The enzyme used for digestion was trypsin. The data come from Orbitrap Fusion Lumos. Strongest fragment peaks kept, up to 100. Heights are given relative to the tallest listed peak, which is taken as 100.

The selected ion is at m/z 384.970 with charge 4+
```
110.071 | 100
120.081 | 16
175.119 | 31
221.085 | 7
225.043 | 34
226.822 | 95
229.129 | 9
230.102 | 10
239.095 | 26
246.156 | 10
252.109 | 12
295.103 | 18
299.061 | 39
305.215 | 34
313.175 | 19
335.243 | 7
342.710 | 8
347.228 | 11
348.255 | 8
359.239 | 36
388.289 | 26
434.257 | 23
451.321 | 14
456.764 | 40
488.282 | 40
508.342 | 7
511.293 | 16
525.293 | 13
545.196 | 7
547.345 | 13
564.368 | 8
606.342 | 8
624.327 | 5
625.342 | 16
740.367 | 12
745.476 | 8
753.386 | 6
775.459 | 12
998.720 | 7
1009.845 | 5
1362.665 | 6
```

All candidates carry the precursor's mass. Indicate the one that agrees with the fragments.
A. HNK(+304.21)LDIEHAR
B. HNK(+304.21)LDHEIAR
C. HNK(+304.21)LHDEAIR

Answer: B, HNK(+304.21)LDHEIAR. A count of matched b and y ions gives 8 for A, 11 for B and 8 for C.

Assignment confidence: near certain, 99%
Labelled peaks: {"imm. H": 110.071, "y(1)": 175.119, "y(2)-NH3": 229.129, "y(2)": 246.156, "b(2)": 252.109, "cleaved tag": 305.215, "y(5)^2+": 313.175, "b(3)^2+": 342.710, "y(3)": 359.239, "b(5)^2+": 456.764, "y(4)": 488.282, "b(6)^2+": 525.293, "y(5)": 625.342, "y(6)": 740.367, "internal NK(+304.21)LD": 775.459}